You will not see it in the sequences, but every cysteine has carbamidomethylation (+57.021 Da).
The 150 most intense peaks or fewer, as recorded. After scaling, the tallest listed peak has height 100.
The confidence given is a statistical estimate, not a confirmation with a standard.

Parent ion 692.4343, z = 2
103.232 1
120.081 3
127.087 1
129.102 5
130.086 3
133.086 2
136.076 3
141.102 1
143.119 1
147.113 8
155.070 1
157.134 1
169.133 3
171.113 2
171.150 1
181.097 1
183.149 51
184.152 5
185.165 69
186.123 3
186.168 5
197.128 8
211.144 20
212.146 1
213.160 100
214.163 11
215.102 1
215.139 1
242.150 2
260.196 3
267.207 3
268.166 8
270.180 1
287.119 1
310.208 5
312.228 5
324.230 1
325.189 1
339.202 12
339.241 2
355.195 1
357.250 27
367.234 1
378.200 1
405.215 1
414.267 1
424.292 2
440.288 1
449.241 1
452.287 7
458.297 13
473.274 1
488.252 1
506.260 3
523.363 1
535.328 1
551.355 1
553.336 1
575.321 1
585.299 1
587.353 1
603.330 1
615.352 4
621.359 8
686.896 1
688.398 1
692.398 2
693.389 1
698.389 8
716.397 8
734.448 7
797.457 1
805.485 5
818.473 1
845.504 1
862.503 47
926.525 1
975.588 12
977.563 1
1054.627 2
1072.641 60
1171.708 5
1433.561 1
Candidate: LVVPIGALYTPLK
How sure: 0.99
Modifications: none
Chemical formula: C68H114N14O16
Monoisotopic mass: 1382.8537 Da
Precursor mass error: +0.2 ppm
Matched intensity: 89%
Residues whose order the peaks leave open: L1-V2
Labelled peaks:
- y(1)-H2O+, 129.102
- y(1)-NH3+, 130.086
- immonium Y, 136.076
- internal IG-CO, 143.119
- y(1)+, 147.113
- internal VP-CO, 169.133
- internal IG, 171.113
- internal PI-CO, 183.149
- internal PI-CO isotope, 184.152
- a(2)+, 185.165
- a(2)+ isotope, 186.168
- internal VP, 197.128
- internal PI, 211.144
- internal PI isotope, 212.146
- b(2)+, 213.160
- b(2)+ isotope, 214.163
- internal IGA, 242.150
- y(2)+, 260.196
- internal PIG, 268.166
- b(3)+, 312.228
- internal PIGA, 339.202
- y(3)-H2O+, 339.241
- y(3)+, 357.250
- internal VPIG, 367.234
- internal LYT, 378.200
- internal GALY, 405.215
- y(4)-H2O+, 440.288
- internal ALYT, 449.241
- internal PIGAL, 452.287
- y(4)+, 458.297
- internal PIGALY, 615.352
- y(5)+, 621.359
- y(6)+, 734.448
- y(7)+, 805.485
- y(8)+, 862.503
- y(9)+, 975.588
- y(10)-H2O+, 1054.627
- y(10)+, 1072.641
- y(11)+, 1171.708

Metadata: The sample was obtained from Verticillium dahliae JR2. Recorded for this sample: strain: JR2; material: mycelium; medium: potato dextrose medium; time: 5 days growth; extract: GFP-Trap pull-down eluate. Digestion protease: trypsin. Acquired on Q Exactive HF. Fragments with a clear isotope pattern were recalculated as singly charged ions.